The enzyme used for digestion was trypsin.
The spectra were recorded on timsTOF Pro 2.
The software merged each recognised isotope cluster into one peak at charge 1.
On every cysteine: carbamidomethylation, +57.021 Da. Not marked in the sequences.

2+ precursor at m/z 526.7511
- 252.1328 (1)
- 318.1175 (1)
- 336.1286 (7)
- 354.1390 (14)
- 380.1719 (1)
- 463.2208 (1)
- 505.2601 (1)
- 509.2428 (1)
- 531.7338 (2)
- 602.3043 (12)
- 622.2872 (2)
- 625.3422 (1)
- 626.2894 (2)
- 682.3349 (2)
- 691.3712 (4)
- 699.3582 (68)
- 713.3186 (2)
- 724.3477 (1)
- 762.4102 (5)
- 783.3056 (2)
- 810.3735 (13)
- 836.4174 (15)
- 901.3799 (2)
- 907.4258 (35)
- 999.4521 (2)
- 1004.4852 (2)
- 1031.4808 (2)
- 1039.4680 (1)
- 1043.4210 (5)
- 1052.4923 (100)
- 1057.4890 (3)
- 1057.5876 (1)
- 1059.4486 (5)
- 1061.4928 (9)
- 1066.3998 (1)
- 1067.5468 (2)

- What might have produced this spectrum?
  SEHPPLCGR, very high

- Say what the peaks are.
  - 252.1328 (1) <unassigned>
- 318.1175 (1) <unassigned>
- 336.1286 (7) <b3-H2O+>
- 354.1390 (14) <b3+>
- 380.1719 (1) <unassigned>
- 463.2208 (1) <unassigned>
- 505.2601 (1) <unassigned>
- 509.2428 (1) <unassigned>
- 531.7338 (2) <unassigned>
- 602.3043 (12) <y5+>
- 622.2872 (2) <unassigned>
- 625.3422 (1) <unassigned>
- 626.2894 (2) <unassigned>
- 682.3349 (2) <y6-NH3+>
- 691.3712 (4) <unassigned>
- 699.3582 (68) <y6+>
- 713.3186 (2) <unassigned>
- 724.3477 (1) <unassigned>
- 762.4102 (5) <unassigned>
- 783.3056 (2) <unassigned>
- 810.3735 (13) <unassigned>
- 836.4174 (15) <y7+>
- 901.3799 (2) <unassigned>
- 907.4258 (35) <unassigned>
- 999.4521 (2) <unassigned>
- 1004.4852 (2) <unassigned>
- 1031.4808 (2) <unassigned>
- 1039.4680 (1) <unassigned>
- 1043.4210 (5) <unassigned>
- 1052.4923 (100) <precursor+>
- 1057.4890 (3) <unassigned>
- 1057.5876 (1) <unassigned>
- 1059.4486 (5) <unassigned>
- 1061.4928 (9) <unassigned>
- 1066.3998 (1) <unassigned>
- 1067.5468 (2) <unassigned>

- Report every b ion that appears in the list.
  b3.

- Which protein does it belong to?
  Splicing factor 3B subunit 3 (Sf3b3, Q921M3), residues 1150 to 1158.

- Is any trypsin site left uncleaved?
  No.

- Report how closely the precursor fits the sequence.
  Expected m/z 526.7507; deviation +0.7 ppm.